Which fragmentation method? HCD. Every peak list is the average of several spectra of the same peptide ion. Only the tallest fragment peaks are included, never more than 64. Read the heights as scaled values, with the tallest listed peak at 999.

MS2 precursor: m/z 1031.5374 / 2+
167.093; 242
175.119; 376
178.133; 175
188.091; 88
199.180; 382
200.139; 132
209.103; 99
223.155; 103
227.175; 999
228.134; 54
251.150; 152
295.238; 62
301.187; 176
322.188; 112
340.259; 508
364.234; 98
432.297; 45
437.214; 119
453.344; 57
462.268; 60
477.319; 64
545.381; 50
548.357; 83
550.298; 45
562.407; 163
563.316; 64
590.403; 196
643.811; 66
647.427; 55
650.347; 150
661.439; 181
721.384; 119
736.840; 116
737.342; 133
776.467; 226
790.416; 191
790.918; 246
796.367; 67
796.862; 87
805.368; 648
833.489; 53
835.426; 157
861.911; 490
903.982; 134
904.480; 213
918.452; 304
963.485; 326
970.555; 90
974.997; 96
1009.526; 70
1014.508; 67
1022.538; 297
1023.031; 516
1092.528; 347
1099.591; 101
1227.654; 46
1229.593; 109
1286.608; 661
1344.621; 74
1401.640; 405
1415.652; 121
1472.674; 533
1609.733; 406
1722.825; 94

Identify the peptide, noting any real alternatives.
* ILILHADH[Carbamidomethyl]EQNASTSTVR (secure, 99%)

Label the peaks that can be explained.
y(1): 175.119
a(2): 199.180
internal HA: 209.103
internal LH-CO: 223.155
b(2): 227.175
internal LH: 251.150
internal LHA: 322.188
b(3): 340.259
internal ILH: 364.234
internal LHAD: 437.214
b(4): 453.344
y(4): 462.268
internal LILH: 477.319
b(9)^2: 550.298
a(5): 562.407
y(5): 563.316
b(5): 590.403
y(11)^2: 643.811
y(6): 650.347
b(6): 661.439
y(7): 721.384
y(13)^2: 736.840
y(13)^2 iso1: 737.342
b(7): 776.467
y(14)-H2O^2: 796.367
y(14)-NH3^2: 796.862
y(14)^2: 805.368
y(8): 835.426
y(15)^2: 861.911
y(16)^2: 918.452
y(9): 963.485
b(8): 970.555
y(17)^2: 974.997
p-H2O^2: 1022.538
p-NH3^2: 1023.031
y(10): 1092.528
b(9): 1099.591
b(10): 1227.654
y(11): 1286.608
y(12): 1401.640
y(13): 1472.674
y(14): 1609.733
y(15): 1722.825

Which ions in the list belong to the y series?
y1, y4, y5, y6, y7, y8, y9, y10, y11, y12, y13, y14, y15, y16 and y17.

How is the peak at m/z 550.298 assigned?
That peak, m/z 550.298, is b(9)^2: the first 9 residues (ILILHADHE), charge 2+.